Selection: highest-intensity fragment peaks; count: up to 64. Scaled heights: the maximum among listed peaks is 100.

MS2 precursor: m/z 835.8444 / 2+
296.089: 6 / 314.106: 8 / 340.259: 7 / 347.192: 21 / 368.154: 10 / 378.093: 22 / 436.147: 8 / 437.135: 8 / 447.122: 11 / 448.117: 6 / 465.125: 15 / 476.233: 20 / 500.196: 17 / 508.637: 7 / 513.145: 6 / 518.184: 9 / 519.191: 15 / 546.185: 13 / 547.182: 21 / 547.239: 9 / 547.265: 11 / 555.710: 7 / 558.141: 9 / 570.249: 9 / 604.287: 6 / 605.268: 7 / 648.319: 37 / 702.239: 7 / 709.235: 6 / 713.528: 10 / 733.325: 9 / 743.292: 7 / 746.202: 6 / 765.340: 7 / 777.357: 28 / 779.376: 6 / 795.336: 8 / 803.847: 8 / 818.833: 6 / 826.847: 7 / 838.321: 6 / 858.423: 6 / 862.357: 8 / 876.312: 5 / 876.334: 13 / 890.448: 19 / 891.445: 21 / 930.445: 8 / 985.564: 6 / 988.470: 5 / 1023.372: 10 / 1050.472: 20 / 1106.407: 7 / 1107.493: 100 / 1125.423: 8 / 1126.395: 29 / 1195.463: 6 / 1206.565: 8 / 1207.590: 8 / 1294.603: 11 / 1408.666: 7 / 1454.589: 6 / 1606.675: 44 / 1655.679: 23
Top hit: M(ox)DDSVGC(cam)LETAEEAK (0.99)
Elemental formula: C65H107N17O30S2
Precursor error: -4.1 ppm
Intensity explained: 50%
Bonds covered: 10 of 14
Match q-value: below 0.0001
Observed mass: 1669.674 Da
Fragment annotation: 347.192 is y3 | 378.093 is b3 | 437.135 is a4 | 447.122 is b4-18 | 465.125 is b4 | 476.233 is y4 | 500.196 is b5-64 | 546.185 is b5-18 | 547.265 is y5 | 648.319 is y6 | 777.357 is y7 | 803.847 is precursor-64^2 | 826.847 is precursor-18^2 | 876.312 is b8-18 | 890.448 is y8 | 891.445 is y8+i | 1023.372 is b9 | 1050.472 is y9 | 1106.407 is b10-18 | 1107.493 is y10 | 1195.463 is b11 | 1206.565 is y11

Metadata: Sample origin: Bos taurus. Sample conditions: strain: Holstein (donor dams); material: pooled embryos; setting: developed in vivo; time: blastocyst. Enzyme: trypsin. Which instrument? timsTOF Pro.